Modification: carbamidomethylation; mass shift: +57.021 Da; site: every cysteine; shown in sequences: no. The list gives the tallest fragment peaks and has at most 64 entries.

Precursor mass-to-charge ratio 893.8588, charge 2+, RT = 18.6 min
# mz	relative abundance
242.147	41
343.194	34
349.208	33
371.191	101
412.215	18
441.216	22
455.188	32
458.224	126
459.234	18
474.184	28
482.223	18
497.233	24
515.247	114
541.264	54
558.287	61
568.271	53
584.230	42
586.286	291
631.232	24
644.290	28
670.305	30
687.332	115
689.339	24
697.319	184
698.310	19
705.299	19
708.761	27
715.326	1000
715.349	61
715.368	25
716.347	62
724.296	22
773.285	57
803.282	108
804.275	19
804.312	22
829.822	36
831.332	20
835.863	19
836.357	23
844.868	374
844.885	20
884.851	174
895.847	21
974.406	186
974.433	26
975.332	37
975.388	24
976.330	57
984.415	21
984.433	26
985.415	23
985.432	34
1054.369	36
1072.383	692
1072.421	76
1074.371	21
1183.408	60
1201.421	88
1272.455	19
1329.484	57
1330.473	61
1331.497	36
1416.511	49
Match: AGLESGAEPGDGDS[+79.9663]DTTK
Confidence in the match: fairly confident, 90%
Formula: C67H108N19O36P; Theoretical neutral mass: 1785.6942 Da; Precursor error: +4.9 ppm; Bond coverage: 11 of 17; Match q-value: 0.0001; Taxon: Homo sapiens; Neutral mass: 1785.703 Da
Peak identities: 242.147: b3, 343.194: a4, 349.208: y3, 371.191: b4, 458.224: b5, 497.233: b6-H2O, 515.247: b6, 558.287: a7, 568.271: b7-H2O, 586.286: b7, 631.232: y5, 687.332: a8, 697.319: b8-H2O, 705.299: y7-H3PO4, 708.761: y14(2+), 715.326: b8, 724.296: y15-H3PO4(2+), 773.285: y15(2+), 803.282: y7, 829.822: y16(2+), 844.868: precursor-H3PO4(2+), 884.851: precursor-H2O(2+), 974.406: y10-H3PO4, 975.332: y9, 984.433: b11, 1054.369: y10-H2O, 1072.383: y10, 1183.408: y11-H2O, 1201.421: y11, 1272.455: y12, 1329.484: y13, 1416.511: y14

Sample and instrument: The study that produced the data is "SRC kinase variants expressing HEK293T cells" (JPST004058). organism=Homo sapiens. Peptides were produced with trypsin as the protease.